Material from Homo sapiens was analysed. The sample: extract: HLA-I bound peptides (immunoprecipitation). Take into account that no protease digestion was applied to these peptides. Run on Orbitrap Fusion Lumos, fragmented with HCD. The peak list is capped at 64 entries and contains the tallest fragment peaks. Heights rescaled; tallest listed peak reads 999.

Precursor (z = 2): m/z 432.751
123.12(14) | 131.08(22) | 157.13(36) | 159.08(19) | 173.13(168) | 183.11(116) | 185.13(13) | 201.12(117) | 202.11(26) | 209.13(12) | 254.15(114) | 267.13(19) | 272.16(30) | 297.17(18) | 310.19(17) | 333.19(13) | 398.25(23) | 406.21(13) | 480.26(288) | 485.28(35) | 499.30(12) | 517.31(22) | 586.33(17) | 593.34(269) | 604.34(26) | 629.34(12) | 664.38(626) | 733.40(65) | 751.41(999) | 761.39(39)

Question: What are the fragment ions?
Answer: 267.13 -> y2 | 480.26 -> y4 | 593.34 -> y5 | 297.17 -> y5++ | 664.38 -> y6 | 751.41 -> y7 | 201.12 -> b2 | 272.16 -> b3 | 406.21 -> y3-NH3 | 733.40 -> y7-H2O | 183.11 -> b2-H2O | 254.15 -> b3-H2O | 173.13 -> a2 | 131.08 -> internal SA-CO | 157.13 -> internal AL-CO | 159.08 -> internal SA | 185.13 -> internal AL | 398.25 -> internal ALGR

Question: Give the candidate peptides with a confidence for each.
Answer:
- ISALGRTF | very strong

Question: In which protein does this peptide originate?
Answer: Protein amnionless (AMN, Q9BXJ7), residues 166 to 173.

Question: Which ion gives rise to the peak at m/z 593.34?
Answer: The ion observed at m/z 593.34 is y5. It represents the last 5 residues (LGRTF), charge 1+.